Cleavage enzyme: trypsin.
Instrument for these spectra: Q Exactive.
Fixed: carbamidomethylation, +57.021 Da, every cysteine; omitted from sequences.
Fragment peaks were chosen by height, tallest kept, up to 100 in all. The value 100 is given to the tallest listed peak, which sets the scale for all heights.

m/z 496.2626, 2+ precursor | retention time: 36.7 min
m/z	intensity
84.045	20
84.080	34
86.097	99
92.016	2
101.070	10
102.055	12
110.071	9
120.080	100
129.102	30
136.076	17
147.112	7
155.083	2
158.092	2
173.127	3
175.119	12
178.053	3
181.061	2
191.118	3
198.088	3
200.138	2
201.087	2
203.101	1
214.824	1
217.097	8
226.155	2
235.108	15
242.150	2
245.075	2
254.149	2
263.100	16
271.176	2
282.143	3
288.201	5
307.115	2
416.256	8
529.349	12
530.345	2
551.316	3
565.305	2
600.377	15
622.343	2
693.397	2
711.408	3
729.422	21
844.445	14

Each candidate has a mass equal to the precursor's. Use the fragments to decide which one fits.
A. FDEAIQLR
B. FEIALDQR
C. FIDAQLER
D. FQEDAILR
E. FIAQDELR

Result: A, FDEAIQLR. b and y ions with a match: 8 for A, 2 for B, 2 for C, 3 for D and 3 for E.

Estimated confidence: 0.99
Assigned peaks: 175.119 y1; 288.201 y2; 416.256 y3; 529.349 y4; 600.377 y5; 729.422 y6; 844.445 y7; 263.100 b2; 158.092 y1-NH3; 271.176 y2-NH3; 711.408 y6-H2O; 235.108 a2; 201.087 internal EA; 242.150 internal IQ; 245.075 internal DE; 84.045 E-H2O immonium; 86.097 L/I immonium; 101.070 Q immonium; 102.055 E immonium; 120.080 F immonium